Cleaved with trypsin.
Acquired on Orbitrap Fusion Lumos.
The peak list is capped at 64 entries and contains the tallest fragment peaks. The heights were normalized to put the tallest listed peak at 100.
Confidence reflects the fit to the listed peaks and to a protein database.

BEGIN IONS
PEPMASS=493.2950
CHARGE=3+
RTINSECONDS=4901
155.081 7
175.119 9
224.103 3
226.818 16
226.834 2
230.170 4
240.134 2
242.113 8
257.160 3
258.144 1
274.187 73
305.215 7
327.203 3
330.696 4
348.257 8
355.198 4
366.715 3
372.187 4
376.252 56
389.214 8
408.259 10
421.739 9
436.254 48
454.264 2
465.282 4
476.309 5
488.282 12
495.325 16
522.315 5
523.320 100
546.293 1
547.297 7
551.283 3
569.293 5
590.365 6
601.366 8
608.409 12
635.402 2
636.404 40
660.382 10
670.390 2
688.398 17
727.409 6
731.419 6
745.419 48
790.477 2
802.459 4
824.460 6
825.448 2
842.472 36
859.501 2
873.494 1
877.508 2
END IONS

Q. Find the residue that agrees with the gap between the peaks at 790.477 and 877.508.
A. The difference is 87.031, which corresponds to serine (S), residue mass 87.032.

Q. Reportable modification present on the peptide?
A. Yep: a TMTpro tag on the N-terminus.

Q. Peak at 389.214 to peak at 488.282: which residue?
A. Measured gap 99.068 versus residue mass 99.068: a match to valine (V).

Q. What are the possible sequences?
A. [+304.2071]-AFLPGSLVDVR 0.99

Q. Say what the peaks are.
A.
* 175.12 = y(1)
* 274.19 = y(2)
* 389.21 = y(3)
* 488.28 = y(4)
* 601.37 = y(5)
* 688.40 = y(6)
* 745.42 = y(7)
* 842.47 = y(8)
* 421.74 = y(8)++
* 376.25 = b(1)
* 523.32 = b(2)
* 636.40 = b(3)
* 790.48 = b(5)
* 877.51 = b(6)
* 257.16 = y(2)-NH3
* 372.19 = y(3)-NH3
* 670.39 = y(6)-H2O
* 727.41 = y(7)-H2O
* 824.46 = y(8)-H2O
* 825.45 = y(8)-NH3
* 859.50 = b(6)-H2O
* 348.26 = a(1)
* 495.33 = a(2)
* 608.41 = a(3)
* 155.08 = internal-PG
* 224.10 = internal-PGS-H2O
* 240.13 = internal-GSL-H2O
* 242.11 = internal-PGS
* 258.14 = internal-GSL
* 355.20 = internal-LPGS
* 454.26 = internal-PGSLV
* 569.29 = internal-PGSLVD
* 305.22 = intact tag

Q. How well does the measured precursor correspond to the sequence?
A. +0.5 ppm, based on a calculated m/z of 493.2948.